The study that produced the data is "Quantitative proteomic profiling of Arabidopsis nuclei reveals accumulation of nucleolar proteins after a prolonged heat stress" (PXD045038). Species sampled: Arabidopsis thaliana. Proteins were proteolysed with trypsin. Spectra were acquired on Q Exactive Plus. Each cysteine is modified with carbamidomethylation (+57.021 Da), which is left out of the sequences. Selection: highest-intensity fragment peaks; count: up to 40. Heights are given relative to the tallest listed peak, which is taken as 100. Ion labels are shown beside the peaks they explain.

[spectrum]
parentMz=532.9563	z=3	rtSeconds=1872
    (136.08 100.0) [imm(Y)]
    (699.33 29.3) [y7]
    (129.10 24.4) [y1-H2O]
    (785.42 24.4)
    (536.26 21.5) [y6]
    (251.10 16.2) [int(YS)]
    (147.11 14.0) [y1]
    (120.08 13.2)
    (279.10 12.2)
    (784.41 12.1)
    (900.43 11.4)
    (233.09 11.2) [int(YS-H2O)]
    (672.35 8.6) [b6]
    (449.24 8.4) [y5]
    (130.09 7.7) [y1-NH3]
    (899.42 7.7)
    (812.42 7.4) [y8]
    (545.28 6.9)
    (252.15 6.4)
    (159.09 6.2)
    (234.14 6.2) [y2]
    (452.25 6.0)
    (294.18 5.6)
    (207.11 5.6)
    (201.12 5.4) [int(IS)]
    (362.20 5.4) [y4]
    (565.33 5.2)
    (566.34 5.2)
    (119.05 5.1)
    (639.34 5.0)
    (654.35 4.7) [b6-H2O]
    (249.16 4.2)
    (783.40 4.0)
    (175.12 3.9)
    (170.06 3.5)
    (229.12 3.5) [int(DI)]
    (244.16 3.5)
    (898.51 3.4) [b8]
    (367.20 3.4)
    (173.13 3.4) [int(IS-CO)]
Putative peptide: LKN[Deamidated]DISLLYSSGASK (confidence 0.90)
Elemental formula: C70H117N17O25
Monoisotopic mass: 1595.8407 Da
Error: +4.0 ppm
Bonds covered: 8 of 14
Measured neutral mass: 1595.847 Da
Order taken from the database: L1-S6, G12-A13